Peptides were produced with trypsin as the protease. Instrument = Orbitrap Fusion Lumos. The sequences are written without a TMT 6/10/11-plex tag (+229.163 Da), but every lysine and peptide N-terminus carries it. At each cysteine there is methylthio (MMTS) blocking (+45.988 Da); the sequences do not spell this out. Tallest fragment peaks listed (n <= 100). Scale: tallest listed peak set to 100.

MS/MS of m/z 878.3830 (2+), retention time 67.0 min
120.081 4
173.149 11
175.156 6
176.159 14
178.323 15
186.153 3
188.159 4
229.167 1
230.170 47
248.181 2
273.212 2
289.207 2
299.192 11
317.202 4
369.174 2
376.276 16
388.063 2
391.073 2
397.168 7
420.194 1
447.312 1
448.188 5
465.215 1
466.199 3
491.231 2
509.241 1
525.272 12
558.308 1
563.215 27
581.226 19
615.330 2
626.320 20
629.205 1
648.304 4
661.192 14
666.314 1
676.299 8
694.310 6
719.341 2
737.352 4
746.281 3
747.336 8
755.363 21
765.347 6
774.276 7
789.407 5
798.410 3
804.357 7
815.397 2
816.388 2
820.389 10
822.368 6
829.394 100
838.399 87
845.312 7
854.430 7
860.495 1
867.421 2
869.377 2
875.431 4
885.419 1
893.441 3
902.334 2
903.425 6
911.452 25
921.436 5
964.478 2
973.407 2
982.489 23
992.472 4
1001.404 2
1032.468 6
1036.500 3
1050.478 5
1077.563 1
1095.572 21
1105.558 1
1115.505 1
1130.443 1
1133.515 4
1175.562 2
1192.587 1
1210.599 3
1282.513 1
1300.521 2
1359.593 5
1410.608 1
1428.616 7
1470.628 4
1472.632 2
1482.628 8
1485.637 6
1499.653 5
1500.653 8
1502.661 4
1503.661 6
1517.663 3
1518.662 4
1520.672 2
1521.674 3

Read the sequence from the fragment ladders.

The precursor ion at m/z 878.3830 carries charge 2+, so its neutral mass is 1754.751 Da.

y ladder, read from the C-terminal end, beginning with water plus a proton (19.018):
y1 376.276: +357.258 = K(+229.16)
y2 525.272: +148.996 = C(+45.99)
y3 626.320: +101.048 = T
y4 755.363: +129.043 = E
y5 854.430: +99.067 = V
y6 911.452: +57.022 = G
y7 982.489: +71.037 = A
y8 1095.572: +113.083 = L/I
y9 1210.599: +115.027 = D
y10 1359.593: +148.994 = C(+45.99)
From the last y ion up to MH+: 396.17 = S(+79.97) with the terminal +229.16

Start at 1.007 (a proton) and follow the b series from the N-terminus:
b1 397.168: +396.161 = S(+79.97) with the terminal +229.16
b3 661.192: +264.024 = possibly C(+45.99) + D
b4 774.276: +113.084 = L/I
b5 845.312: +71.036 = A
b6 902.334: +57.022 = G
b7 1001.404: +99.070 = V
b8 1130.443: +129.039 = E
Delta mass, final b ion to full peptide (MH+ minus water): 607.31 = unidentified residues

S[+79.9663]CDLAGVETCK, calculated mass 1754.752 Da, is the peptide that was matched. The masses do not tell L from I, so that choice is not read from the ladders.

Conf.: 0.99
Identified fragments:
376.276 → y1 +K
525.272 → y2 +C
626.320 → y3 +T
755.363 → y4 +E
854.430 → y5 +V
911.452 → y6 +G
982.489 → y7 +A
1095.572 → y8 +L
1210.599 → y9 +D
1359.593 → y10 +C
397.168 → b1 +S[+79.9663]
661.192 → b3 +CD
774.276 → b4 +L
845.312 → b5 +A
902.334 → b6 +G
1001.404 → b7 +V
1130.443 → b8 +E
737.352 → y4-H2O
893.441 → y6-H2O
964.478 → y7-H2O
1077.563 → y8-H2O
1192.587 → y9-H2O
448.188 → b2-H3PO4
563.215 → b3-H3PO4
676.299 → b4-H3PO4
747.336 → b5-H3PO4
804.357 → b6-H3PO4
903.425 → b7-H3PO4
1032.468 → b8-H3PO4
1133.515 → b9-H3PO4
1282.513 → b10-H3PO4
369.174 → a1
746.281 → a4
973.407 → a7
829.394 → parent-H3PO4 2+
869.377 → parent-H2O 2+
230.170 → tag ion